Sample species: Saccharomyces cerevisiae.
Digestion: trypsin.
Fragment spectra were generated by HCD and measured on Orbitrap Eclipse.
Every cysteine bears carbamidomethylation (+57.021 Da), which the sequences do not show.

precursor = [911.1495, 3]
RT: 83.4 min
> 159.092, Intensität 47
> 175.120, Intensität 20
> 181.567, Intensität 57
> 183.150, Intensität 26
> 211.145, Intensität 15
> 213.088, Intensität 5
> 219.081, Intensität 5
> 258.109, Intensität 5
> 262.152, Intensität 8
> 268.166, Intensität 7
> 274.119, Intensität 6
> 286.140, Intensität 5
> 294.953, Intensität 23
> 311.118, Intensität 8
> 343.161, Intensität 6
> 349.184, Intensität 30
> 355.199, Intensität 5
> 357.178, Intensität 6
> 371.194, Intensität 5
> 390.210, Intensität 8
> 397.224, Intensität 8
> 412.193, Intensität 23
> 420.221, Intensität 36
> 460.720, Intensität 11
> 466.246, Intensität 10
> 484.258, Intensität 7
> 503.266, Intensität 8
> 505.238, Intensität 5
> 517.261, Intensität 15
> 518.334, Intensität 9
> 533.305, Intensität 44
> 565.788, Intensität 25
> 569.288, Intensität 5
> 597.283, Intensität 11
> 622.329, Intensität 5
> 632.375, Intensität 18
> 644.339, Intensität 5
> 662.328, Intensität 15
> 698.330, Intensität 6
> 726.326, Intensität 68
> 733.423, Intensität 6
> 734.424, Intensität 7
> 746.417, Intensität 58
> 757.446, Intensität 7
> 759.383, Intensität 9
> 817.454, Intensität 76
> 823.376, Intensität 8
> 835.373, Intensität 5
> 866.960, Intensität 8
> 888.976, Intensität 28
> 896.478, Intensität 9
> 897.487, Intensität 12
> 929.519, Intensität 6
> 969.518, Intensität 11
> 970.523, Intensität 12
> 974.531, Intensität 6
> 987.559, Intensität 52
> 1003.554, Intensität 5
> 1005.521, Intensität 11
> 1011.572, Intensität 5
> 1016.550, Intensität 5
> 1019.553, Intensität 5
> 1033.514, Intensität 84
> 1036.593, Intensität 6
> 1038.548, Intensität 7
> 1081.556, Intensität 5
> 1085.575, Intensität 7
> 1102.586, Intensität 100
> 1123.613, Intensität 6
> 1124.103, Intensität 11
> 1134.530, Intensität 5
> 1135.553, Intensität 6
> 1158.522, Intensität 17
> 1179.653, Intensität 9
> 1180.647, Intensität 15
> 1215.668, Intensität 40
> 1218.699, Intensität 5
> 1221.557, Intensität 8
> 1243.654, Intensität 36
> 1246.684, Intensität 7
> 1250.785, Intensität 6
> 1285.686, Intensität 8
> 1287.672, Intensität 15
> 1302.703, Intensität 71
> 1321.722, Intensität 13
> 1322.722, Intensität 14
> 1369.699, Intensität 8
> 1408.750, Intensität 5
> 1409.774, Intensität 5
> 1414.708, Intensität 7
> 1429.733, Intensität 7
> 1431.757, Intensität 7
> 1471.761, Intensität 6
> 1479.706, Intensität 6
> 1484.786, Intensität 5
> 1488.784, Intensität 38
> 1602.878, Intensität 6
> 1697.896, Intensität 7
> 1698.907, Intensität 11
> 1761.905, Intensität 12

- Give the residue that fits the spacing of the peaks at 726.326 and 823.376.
  The residue matching the gap of 97.050 is proline (P), residue mass 97.053.

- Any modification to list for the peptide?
  Yes, it has oxidation on M1 and acetylation on K16.

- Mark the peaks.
    159.09 immonium W
  175.12 y1
  183.15 int PL-CO
  211.15 int PL
  219.08 b2
  262.15 y2
  268.17 b3-CH4SO
  274.12 int WS
  286.14 int DK(ac)
  349.18 y3
  357.18 int DK(ac)A
  397.22 int PIW
  412.19 b7 2+
  420.22 y4
  460.72 b8 2+
  484.26 int PIWS
  517.26 b9 2+
  518.33 int PPLPI
  533.31 y5
  565.79 b10 2+
  569.29 a5
  597.28 b5
  622.33 b11 2+
  632.38 y6
  662.33 b6-CH4SO
  698.33 a6
  726.33 b6
  746.42 y7
  759.38 b7-CH4SO
  817.45 y8
  823.38 b7
  969.52 b9-CH4SO
  970.52 b9-CH4SO 13C
  987.56 y9
  1003.55 y18 2+
  1005.52 a9
  1033.51 b9
  1102.59 y10
  1179.65 b11-CH4SO
  1215.67 y11
  1243.65 b11
  1285.69 y12-NH3
  1302.70 y12
  1429.73 b12
  1471.76 y13-NH3
  1488.78 y13
  1698.91 y15

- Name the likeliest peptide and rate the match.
  1. M(ox)ALQHEPPLPIWSLDK(ac)ANVLASSR 98%

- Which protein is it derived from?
  3-isopropylmalate dehydrogenase (LEU2, P04173), residues 177 to 200.